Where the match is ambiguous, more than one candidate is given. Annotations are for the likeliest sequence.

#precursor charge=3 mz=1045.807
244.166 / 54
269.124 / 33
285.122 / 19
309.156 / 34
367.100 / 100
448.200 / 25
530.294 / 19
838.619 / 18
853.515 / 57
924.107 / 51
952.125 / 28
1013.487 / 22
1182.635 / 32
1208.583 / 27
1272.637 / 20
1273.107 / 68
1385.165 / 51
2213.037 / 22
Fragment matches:
y(2) +PK 244.166
y(5) +TNA 530.294
y(8) +PIL 853.515
y(11) +EEA 1182.635
y(23)++ 1208.583
y(27)++ 1385.165
b(3) +NAT(+79.97) 367.100
b(3)-H3PO4 269.124
ID: NAT(+79.97)PQGAGSETSSNAEDKQEEAPILTNAPK
Probability correct: 0.60
Precursor neutral mass: 3134.399 Da

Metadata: organism=Caenorhabditis elegans. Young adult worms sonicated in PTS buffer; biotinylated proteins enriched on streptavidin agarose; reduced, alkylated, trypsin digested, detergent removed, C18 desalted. Sample details: material: whole animals, neuronal proteins labelled by TurboID; genotype: pan-neuronal pkc-1(A160E) gain of function; pan-neuronal TurboID; time: young adult; extract: streptavidin-enriched proteins, phosphopeptides. The protein sample was treated with trypsin for digestion. Acquisition details: instrument Q Exactive HF, fragmentation HCD.